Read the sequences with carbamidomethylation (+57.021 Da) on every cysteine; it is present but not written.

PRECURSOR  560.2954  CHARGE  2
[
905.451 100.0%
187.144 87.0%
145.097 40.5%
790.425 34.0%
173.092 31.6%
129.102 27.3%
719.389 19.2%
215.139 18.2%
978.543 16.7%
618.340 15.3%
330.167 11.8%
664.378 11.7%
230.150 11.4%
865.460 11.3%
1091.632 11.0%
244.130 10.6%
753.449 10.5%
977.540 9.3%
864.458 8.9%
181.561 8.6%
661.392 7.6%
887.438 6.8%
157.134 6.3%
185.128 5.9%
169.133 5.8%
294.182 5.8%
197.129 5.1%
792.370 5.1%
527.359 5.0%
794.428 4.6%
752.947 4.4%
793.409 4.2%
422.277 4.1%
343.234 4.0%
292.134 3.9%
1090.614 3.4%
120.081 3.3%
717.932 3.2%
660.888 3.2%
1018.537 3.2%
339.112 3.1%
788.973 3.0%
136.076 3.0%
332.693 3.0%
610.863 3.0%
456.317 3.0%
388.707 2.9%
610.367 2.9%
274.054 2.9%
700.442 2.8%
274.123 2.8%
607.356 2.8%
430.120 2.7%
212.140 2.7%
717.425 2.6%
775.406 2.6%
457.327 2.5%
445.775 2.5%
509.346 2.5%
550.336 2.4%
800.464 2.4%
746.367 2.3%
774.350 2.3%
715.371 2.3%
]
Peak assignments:
145.097 internal AT-28
173.092 internal AT
187.144 a2
197.129 b2-18
215.139 b2
274.123 y2-18
292.134 y2
330.167 b3
618.340 y5
715.371 b7
719.389 y6
790.425 y7
887.438 y8-18
905.451 y8
1018.537 y9
Best match: TLDATGRICL (confidence 99%)
Modified residues: only the fixed ones
Monoisotopic mass: 1118.5754 Da
Mass error: +0.8 ppm
Share of listed intensity explained: 58%
Bonds covered: 7 of 9
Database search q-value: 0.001
Termini: one end was not made by the enzyme
Stretches of unproven order: G6-R7, C9-L10

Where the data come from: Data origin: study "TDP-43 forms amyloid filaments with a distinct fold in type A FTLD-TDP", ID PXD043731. The analysed material came from Homo sapiens. The proteins had been digested by chymotrypsin. Measured on Orbitrap Eclipse (HCD).